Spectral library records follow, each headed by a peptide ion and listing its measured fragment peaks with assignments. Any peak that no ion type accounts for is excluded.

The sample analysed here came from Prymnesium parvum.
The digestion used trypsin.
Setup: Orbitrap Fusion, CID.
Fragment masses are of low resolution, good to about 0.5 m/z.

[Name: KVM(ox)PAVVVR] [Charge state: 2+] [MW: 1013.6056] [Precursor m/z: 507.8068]
Mass	RelativeIntensity	Annotation
175.22	9	y(1)
228.19	4	b(2)
375.22	4	b(3)
454.22	3	b(4)-H2O
498.78	100	parent-H2O++
640.45	37	y(6)
642.42	4	b(6)
723.40	9	b(7)-H2O
741.47	4	b(7)
787.46	26	y(7)
822.52	5	b(8)-H2O
840.42	7	b(8)
886.54	20	y(8)
Conf.: near certain, 99%

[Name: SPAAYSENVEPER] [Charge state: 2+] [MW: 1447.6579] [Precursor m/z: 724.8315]
Mass	RelativeIntensity	Annotation
327.24	15	b(4)
401.20	60	y(3)
490.17	8	b(5)
530.22	26	y(4)
559.16	18	b(6)-H2O
688.18	15	b(7)-H2O
706.16	100	b(7)
715.81	48	parent-H2O++
872.38	9	y(7)
901.33	9	b(9)-H2O
902.46	18	b(9)-NH3
919.42	29	b(9)
959.57	47	y(8)
1048.54	16	b(10)
1122.44	12	y(9)
1176.52	11	y(10)-NH3
1193.78	11	y(10)
Conf.: near certain, 99%

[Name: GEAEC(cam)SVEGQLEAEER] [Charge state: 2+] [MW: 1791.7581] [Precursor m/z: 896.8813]
Mass	RelativeIntensity	Annotation
433.20	19	y(3)
504.15	27	y(4)
633.31	31	y(5)
733.37	17	b(7)
746.44	13	y(6)
768.41	13	y(13)++
887.78	45	parent-H2O++
931.39	25	y(8)
1043.37	11	y(9)-NH3
1060.51	100	y(9)
1061.55	24	y(9) M+1
1159.46	16	y(10)
1246.53	19	y(11)
1360.46	24	b(13)
1361.47	14	b(13) M+1
Conf.: near certain, 99%

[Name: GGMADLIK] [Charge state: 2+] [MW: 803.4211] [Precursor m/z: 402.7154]
Mass	RelativeIntensity	Annotation
130.09	6	y(1)-NH3
147.16	22	y(1)
218.11	6	a(3)
246.09	19	b(3)
260.16	10	y(2)
317.16	13	b(4)
345.72	79	y(6)++
373.26	10	y(3)
393.26	66	parent-H2O++
432.14	5	b(5)
488.37	23	y(4)
527.27	5	b(6)-H2O
559.39	100	y(5)
640.28	7	b(7)-H2O
658.34	28	b(7)
690.38	75	y(6)
691.37	27	y(6) M+1
Conf.: near certain, 99%

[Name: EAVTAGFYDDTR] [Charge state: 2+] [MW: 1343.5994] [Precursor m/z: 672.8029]
Mass	RelativeIntensity	Annotation
276.12	44	y(2)
300.20	19	b(3)
383.15	16	b(4)-H2O
391.13	18	y(3)
454.18	39	b(5)-H2O
472.24	26	b(5)
506.09	16	y(4)
511.28	30	b(6)-H2O
529.32	26	b(6)
658.29	38	b(7)-H2O
664.76	100	parent-NH3++
669.30	22	y(5)
816.44	17	y(6)
873.48	49	y(7)
Conf.: near certain, 99%

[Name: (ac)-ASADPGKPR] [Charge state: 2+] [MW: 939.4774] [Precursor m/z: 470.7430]
Mass	RelativeIntensity	Annotation
175.11	3	y(1)
183.11	7	b(2)-H2O
201.10	8	b(2)
244.17	6	a(3)
254.05	15	b(3)-H2O
272.17	36	y(2) or b(3)
277.72	66	y(5)++
369.21	12	b(4)-H2O
370.17	4	b(4)-H2O M+1
387.14	13	b(4)
400.18	3	y(3)
414.23	21	y(8)++
457.29	10	y(4)
461.76	35	parent-H2O++
541.24	5	b(6)
554.35	100	y(5)
555.32	37	y(5) M+1
669.41	21	y(6)
670.25	5	y(6) M+1
740.46	4	y(7)
Conf.: near certain, 99%